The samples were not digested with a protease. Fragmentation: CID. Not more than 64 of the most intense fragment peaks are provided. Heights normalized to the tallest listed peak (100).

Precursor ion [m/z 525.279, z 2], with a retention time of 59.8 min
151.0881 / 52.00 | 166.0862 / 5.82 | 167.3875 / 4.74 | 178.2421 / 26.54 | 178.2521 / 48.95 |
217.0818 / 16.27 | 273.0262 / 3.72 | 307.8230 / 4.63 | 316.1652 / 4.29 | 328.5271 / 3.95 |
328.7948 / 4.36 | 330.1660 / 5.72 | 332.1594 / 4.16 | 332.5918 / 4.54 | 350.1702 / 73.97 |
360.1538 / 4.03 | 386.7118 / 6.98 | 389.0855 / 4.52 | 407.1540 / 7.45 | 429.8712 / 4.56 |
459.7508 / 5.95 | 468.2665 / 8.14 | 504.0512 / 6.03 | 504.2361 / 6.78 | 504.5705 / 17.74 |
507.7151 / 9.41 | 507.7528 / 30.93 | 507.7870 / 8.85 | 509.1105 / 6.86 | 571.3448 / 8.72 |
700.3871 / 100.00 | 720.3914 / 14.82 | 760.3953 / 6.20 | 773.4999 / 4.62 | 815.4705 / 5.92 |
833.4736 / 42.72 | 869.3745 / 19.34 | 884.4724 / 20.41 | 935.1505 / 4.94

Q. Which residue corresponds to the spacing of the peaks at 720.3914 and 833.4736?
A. The gap is 113.0822, which matches leucine or isoleucine (L/I), residue mass 113.0841.

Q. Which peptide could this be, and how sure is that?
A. SEIKLEPSF, probability 0.99

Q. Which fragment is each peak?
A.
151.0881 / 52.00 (?) | 166.0862 / 5.82 (y1) | 167.3875 / 4.74 (?) | 178.2421 / 26.54 (?) | 178.2521 / 48.95 (?) |
217.0818 / 16.27 (b2) | 273.0262 / 3.72 (?) | 307.8230 / 4.63 (?) | 316.1652 / 4.29 (?) | 328.5271 / 3.95 (?) |
328.7948 / 4.36 (?) | 330.1660 / 5.72 (b3) | 332.1594 / 4.16 (y3-H2O) | 332.5918 / 4.54 (?) | 350.1702 / 73.97 (y3) |
360.1538 / 4.03 (?) | 386.7118 / 6.98 (?) | 389.0855 / 4.52 (?) | 407.1540 / 7.45 (?) | 429.8712 / 4.56 (?) |
459.7508 / 5.95 (?) | 468.2665 / 8.14 (?) | 504.0512 / 6.03 (?) | 504.2361 / 6.78 (?) | 504.5705 / 17.74 (?) |
507.7151 / 9.41 (?) | 507.7528 / 30.93 (?) | 507.7870 / 8.85 (?) | 509.1105 / 6.86 (?) | 571.3448 / 8.72 (b5) |
700.3871 / 100.00 (b6) | 720.3914 / 14.82 (y6) | 760.3953 / 6.20 (?) | 773.4999 / 4.62 (?) | 815.4705 / 5.92 (y7-H2O) |
833.4736 / 42.72 (y7) | 869.3745 / 19.34 (?) | 884.4724 / 20.41 (b8) | 935.1505 / 4.94 (?)

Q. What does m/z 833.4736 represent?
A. At m/z 833.4736: y7, corresponding to the last 7 residues (IKLEPSF), charge 1+.

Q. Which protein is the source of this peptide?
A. ATM interactor (ATMIN, O43313), residues 263 to 271.

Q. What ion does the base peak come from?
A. m/z 700.3871 is labelled b6, which refers to the first 6 residues (SEIKLE), charge 1+.